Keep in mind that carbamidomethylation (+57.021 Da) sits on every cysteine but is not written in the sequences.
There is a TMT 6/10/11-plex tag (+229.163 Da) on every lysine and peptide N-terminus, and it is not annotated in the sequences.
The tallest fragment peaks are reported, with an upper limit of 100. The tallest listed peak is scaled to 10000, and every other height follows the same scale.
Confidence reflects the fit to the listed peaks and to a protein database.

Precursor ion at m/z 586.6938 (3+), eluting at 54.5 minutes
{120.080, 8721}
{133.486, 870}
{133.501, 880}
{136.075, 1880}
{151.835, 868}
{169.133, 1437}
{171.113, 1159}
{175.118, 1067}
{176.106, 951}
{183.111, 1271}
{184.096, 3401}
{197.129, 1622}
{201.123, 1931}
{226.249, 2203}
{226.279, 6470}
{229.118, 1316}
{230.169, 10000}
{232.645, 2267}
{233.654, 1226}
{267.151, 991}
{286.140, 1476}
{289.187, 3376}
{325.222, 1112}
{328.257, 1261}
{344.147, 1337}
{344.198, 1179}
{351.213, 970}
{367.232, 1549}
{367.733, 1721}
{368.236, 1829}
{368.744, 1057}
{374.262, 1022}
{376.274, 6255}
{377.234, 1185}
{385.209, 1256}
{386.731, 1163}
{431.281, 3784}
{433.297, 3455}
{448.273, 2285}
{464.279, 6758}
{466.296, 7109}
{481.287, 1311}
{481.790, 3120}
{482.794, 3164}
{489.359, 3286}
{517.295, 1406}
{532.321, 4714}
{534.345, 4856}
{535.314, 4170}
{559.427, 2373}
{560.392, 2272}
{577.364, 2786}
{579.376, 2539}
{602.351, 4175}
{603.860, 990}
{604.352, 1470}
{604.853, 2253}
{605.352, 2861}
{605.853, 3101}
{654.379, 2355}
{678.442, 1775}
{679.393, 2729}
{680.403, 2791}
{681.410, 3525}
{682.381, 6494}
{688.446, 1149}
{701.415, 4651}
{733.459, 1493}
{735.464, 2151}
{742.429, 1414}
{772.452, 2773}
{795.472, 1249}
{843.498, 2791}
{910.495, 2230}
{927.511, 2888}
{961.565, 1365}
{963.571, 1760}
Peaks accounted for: 376.274 = y1 | 489.359 = y2 | 560.392 = y3 | 688.446 = y4 | 602.351 = b4 | 701.415 = b5 | 772.452 = b6 | 843.498 = b7 | 230.169 = cleaved tag
Peptide call: MALGVAAINQAIK
Confidence: probable
Modified residues: only the fixed ones
Formula: C73[13C]8H142N18[15N]2O20S
Mass error: -2.5 ppm
Explained intensity: 19%
Bond coverage: 8 of 12
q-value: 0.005
From protein: Ras GTPase-activating-like protein IQGAP3 (IQGAP3, Q86VI3)
Protein positions: 609-621
Protein's organism: Homo sapiens

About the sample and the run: Species: Homo sapiens. Sample conditions: strain: SaOS-2; material: osteosarcoma cells; tmt mix: MST4 overexpression and empty vector control, three replicates each. Proteins were cut into peptides with trypsin. Precursors were fragmented using HCD; instrument: Orbitrap Fusion.